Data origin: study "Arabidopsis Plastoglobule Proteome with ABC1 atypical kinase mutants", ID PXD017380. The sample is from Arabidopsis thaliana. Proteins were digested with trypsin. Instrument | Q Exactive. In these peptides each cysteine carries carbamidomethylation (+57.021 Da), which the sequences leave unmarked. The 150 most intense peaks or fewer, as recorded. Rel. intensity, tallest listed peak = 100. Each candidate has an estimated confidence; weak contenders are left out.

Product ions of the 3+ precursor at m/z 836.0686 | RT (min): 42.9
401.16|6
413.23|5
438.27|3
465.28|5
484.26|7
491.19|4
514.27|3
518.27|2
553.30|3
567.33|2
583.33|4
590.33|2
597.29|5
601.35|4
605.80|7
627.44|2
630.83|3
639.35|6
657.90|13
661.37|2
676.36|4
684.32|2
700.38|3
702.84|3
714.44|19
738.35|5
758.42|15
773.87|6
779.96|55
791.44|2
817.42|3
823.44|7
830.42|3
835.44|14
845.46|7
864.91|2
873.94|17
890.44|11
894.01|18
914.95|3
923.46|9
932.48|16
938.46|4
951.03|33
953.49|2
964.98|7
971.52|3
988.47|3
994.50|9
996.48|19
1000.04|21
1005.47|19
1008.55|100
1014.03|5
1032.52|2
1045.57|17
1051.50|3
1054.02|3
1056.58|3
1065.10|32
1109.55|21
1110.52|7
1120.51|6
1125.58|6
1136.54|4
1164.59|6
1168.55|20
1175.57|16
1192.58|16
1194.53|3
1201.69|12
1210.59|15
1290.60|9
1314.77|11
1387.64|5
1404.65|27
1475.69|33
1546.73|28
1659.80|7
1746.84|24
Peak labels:
ion	m/z
y3+ +YKK	438.27
y4+ +D	553.30
y5+ +F	700.38
y6+ +W[Trp->Kynurenin]	890.44
y7+ +D	1005.47
y9+ +GI	1175.57
y10+ +D	1290.60
y11+ +N	1404.65
y11++	702.84
y12+ +A	1475.69
y12++	738.35
y13+ +A	1546.73
y13++	773.87
y14+ +L	1659.80
y14++	830.42
y15+ +S	1746.84
y15++	873.94
y16++ +V	923.46
y20++	1168.55
b4+	401.16
y11-NH3+	1387.64
y15-H2O++	864.91
y16-NH3++	914.95
y17-NH3++	988.47
y20-CH4SO++	1136.54
b6-CH4SO+	597.29
int DDIM[Oxidation]	491.19
Best hit: GIDDIM[Oxidation]VSLAANDGIDW[Trp->Kynurenin]FDYKK (strong, 90%)
PTMs: oxidation on M6 and oxidation to kynurenine on W17
Formula: C111H168N26O38S
Error: +4.2 ppm
Explained intensity: 32%
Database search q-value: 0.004
Neutral mass: 2505.184 Da